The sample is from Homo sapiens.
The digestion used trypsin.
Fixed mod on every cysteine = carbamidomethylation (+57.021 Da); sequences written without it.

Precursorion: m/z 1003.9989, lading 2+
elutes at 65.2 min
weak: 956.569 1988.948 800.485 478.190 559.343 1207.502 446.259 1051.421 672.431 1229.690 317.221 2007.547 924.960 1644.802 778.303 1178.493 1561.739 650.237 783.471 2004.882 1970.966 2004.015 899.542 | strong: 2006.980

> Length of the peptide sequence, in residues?
It contains 19 residues.

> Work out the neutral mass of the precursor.
The m/z less the proton mass (1.00728), all multiplied by 2, is 2005.983 Da.

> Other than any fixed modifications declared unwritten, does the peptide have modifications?
None.

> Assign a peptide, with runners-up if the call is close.
GTGFDGDQCLGVQLLELGK (prob. 99%)

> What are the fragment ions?
parent 2006.980; y_9 956.569; y_7 800.485; b_5 478.190; y_5 559.343; b_12 1207.502; y_4 446.259; b_10 1051.421; y_6 672.431; y_11 1229.690; y_3 317.221; y_17++ 924.960; y_15 1644.802; b_8 778.303; b_15 1561.739; b_7 650.237; y_7-NH3 783.471; y_8 899.542

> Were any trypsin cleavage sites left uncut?
None.

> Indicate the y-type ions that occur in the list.
y3, y4, y5, y6, y7, y8, y9, y11, y15 and y17.